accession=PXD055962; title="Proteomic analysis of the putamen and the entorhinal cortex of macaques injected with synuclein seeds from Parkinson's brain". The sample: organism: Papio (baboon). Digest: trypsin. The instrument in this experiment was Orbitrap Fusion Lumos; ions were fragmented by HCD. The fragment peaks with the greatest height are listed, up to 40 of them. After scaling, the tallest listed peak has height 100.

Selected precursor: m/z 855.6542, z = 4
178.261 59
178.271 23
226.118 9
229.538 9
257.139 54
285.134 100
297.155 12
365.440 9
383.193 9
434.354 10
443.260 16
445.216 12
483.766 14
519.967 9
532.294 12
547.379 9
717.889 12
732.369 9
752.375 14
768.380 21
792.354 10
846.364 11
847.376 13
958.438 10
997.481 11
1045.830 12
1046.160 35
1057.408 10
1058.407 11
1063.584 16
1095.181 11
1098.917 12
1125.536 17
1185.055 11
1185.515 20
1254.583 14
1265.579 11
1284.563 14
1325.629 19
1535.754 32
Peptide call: HFPEAGIHYADSTTGDGKPLAEDYSGNLSLEK
Match confidence: fairly confident, 90%
Intensity explained: 47%
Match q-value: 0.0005
Precursor neutral mass: 3418.588 Da
Ion assignments: y_10 (1125.54); y_11 (1254.58); y_12 (1325.63); y_14 (1535.75); y_14(2+) (768.38); y_19(2+) (997.48); y_30(3+) (1045.83); b_2 (285.13); b_7 (752.38); b_8(2+) (445.22); a_2 (257.14); y_30(3+) iso1 (1046.16)